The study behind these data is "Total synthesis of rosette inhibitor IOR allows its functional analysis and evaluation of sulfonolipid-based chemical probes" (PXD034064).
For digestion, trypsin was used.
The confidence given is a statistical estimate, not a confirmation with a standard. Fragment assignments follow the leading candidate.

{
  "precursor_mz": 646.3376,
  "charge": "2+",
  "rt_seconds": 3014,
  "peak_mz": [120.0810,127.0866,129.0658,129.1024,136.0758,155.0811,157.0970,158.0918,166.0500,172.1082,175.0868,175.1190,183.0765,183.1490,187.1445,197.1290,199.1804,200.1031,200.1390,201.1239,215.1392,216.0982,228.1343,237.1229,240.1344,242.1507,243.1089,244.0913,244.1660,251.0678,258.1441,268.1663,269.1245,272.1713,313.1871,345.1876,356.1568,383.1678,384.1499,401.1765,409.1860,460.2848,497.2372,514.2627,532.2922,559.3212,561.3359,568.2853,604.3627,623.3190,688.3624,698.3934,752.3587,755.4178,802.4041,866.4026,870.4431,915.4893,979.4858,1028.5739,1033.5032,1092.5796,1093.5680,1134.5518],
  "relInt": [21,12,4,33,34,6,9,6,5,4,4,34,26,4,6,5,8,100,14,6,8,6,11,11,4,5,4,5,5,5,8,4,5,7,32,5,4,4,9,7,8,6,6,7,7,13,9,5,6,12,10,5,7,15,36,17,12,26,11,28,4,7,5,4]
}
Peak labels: y1 at 175.1190 | y3 at 409.1860 | y5 at 623.3190 | y6 at 752.3587 | y7 at 866.4026 | y8 at 979.4858 | y9 at 1092.5796 | b2 at 200.1031 | b3 at 313.1871 | y1-17 at 158.0918 | y3-64 at 345.1876 | y5-64 at 559.3212 | y6-64 at 688.3624 | y7-64 at 802.4041 | y8-64 at 915.4893 | y9-64 at 1028.5739 | b2-17 at 183.0765 | a2 at 172.1082
Matches:
#1 AQLLNETLSM(ox)R | 0.99
Chemical formula: C53H94N16O19S; Theoretical neutral mass: 1290.6602 Da; Share of listed intensity explained: 51%; Cleavages seen: 7 of 10; Source protein: Rho-GAP domain-containing protein (PTSG_02614, F2U2T4); Location: 121-131; Organism: Salpingoeca rosetta; Residues whose order the peaks leave open: A1-Q2, T7-L8, S9-M10